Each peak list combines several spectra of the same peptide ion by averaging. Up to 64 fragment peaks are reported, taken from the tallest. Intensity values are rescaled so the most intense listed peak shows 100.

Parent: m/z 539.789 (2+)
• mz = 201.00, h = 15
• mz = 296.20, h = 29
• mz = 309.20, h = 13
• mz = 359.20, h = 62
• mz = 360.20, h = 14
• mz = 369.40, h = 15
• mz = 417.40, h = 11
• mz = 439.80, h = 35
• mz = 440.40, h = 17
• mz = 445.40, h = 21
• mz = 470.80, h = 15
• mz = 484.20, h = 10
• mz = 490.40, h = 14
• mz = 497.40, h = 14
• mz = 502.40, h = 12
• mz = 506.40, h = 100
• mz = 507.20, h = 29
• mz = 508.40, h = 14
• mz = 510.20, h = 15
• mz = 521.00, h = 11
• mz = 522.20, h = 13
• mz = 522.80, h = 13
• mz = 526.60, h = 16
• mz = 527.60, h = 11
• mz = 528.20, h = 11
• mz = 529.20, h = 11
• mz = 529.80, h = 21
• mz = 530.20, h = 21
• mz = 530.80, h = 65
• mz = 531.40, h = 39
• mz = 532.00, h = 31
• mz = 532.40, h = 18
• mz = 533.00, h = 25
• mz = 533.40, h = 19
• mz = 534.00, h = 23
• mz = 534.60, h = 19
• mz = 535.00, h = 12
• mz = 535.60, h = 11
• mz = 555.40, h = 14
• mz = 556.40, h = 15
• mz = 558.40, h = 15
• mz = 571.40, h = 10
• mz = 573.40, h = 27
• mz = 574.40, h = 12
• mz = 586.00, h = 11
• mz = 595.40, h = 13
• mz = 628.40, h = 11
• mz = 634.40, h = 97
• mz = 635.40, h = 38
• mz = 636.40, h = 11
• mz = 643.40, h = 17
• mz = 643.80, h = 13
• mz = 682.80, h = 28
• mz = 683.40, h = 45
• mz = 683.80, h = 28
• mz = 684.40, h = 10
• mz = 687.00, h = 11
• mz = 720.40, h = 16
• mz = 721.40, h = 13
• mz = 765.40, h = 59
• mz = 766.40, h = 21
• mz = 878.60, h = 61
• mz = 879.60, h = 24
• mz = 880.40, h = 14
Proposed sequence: VTLMQFPSR
Match probability: 0.99
Modified residues: none
Molecular formula: C48H79N13O13S
Calculated mass: 1077.5641 Da
Matched intensity: 50%
Bond coverage: 5 of 8
Order not fixed by the main ion series: V1-T2, P7-R9
Peaks accounted for:
y3 +PSR	359.20
y4 +F	506.40
y5 +Q	634.40
y6 +M	765.40
y7 +L	878.60
y7^2	439.80
b4	445.40
b5 +Q	573.40
b6 +F	720.40
b3-H2O	296.20
b5-H2O	555.40
b5-NH3	556.40
prec-H2O^2	530.80
y3 M+1	360.20
y4 M+1	507.20
b5 M+1	574.40
y5 M+1	635.40
y6 M+1	766.40
y7 M+1	879.60

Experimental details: The sample was taken from Danio rerio. Dissociation method: CID. Fragment masses are of low resolution, good to about 0.5 m/z.